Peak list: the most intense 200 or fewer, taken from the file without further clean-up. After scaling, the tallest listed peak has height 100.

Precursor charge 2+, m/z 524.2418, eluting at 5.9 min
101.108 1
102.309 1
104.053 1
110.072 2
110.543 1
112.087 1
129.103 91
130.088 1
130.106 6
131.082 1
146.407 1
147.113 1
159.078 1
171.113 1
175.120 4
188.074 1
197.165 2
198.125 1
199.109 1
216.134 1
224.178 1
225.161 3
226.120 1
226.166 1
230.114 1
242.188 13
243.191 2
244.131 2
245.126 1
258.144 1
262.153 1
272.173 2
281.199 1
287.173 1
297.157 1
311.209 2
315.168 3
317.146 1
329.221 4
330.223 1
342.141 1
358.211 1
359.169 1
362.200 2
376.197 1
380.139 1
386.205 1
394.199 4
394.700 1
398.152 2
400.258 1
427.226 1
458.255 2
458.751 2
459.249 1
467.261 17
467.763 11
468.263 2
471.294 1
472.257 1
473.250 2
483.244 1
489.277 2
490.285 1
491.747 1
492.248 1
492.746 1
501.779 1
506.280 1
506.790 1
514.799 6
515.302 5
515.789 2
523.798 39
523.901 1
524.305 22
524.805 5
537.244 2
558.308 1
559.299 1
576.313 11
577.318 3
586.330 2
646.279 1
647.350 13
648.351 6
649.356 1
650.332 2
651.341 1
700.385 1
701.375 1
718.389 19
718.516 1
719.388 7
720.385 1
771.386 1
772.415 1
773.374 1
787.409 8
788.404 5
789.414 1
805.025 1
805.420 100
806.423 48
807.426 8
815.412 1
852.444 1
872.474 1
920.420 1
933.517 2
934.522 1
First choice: MEHLTM[+15.9949]NR
Probability: 0.90
Monoisotopic mass: 1046.4637 Da | Share of listed intensity explained: 5% | Bonds covered: 4 of 7 | Protein match: Uncharacterized protein (DEACI_0353, A0A8S0W4J8) | Protein positions: 131-138 | Residues the ladder does not order: M1-E2, T5-N7
Ions assigned: Imm-M = 104.05, Imm-H = 110.07, Imm-R-NH3 = 112.09, y1 = 175.12, y6-CH4SO(2+) = 362.20, b3-H2O = 380.14, y6(2+) = 394.20, y6(2+) M+1 = 394.70, b3 = 398.15, y4-CH4SO = 473.25, y4 = 537.24, y5-CH4SO = 586.33, y5 = 650.33, y5 M+1 = 651.34
Looks chimeric with: LKSAASLNSR, 2+, precursor 523.80. Ions: b2 = 242.19, y2 = 262.15, b3 = 329.22, y3 = 376.20, b4 = 400.26, b5 = 471.29, y4 = 489.28, y5 = 576.31, y6 = 647.35, y7 = 718.39, y8 = 805.42, y9 = 933.52

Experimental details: The sample originates from Acididesulfobacillus acetoxydans. The sample: strain: DSM 29876; material: cells; medium: anoxic basal medium with glycerol and yeast extract; time: mid-exponential phase; treatment: nitrate as electron acceptor (20 mM nitrate). enzyme=trypsin. Instrument used: Orbitrap Exploris 480. Fragmentation used: HCD.